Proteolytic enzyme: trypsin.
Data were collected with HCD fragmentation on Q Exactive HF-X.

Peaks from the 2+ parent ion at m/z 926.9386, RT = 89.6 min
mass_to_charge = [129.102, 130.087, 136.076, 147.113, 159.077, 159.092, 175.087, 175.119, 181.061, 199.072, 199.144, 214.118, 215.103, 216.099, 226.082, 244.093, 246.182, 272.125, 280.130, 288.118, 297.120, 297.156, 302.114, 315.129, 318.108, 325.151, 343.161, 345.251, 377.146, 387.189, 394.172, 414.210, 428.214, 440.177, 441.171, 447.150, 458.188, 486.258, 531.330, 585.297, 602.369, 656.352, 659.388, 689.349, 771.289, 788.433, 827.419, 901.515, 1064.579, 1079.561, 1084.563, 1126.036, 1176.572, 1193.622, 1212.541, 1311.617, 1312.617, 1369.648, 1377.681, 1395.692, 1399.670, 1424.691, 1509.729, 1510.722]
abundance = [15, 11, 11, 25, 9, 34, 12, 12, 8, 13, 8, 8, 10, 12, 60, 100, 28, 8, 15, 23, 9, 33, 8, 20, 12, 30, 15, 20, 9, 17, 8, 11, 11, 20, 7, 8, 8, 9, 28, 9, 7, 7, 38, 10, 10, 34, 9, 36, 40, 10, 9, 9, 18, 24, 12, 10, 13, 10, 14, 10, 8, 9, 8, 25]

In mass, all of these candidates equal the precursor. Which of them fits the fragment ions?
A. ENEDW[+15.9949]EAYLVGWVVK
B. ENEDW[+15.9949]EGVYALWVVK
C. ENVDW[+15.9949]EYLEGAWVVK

Candidate C: ENVDW[+15.9949]EYLEGAWVVK.

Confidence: high, 90%
Explained peaks: y1-H2O at 129.102, y1-NH3 at 130.087, imm. Y at 136.076, y1 at 147.113, imm. W at 159.092, int(VV) at 199.144, int(NV) at 214.118, int(VD) at 215.103, a2 at 216.099, b2-H2O at 226.082, b2 at 244.093, y2 at 246.182, int(DW[+15.9949]) at 318.108, b3-H2O at 325.151, b3 at 343.161, y3 at 345.251, b4-H2O at 440.177, int(DW[+15.9949]E) at 447.150, b4 at 458.188, y4 at 531.330, y5 at 602.369, y6 at 659.388, y11-H2O²⁺ at 689.349, b6-H2O at 771.289, y7 at 788.433, y8 at 901.515, y9 at 1064.579, y10 at 1193.622, y11-H2O at 1377.681, y11 at 1395.692, y12 at 1510.722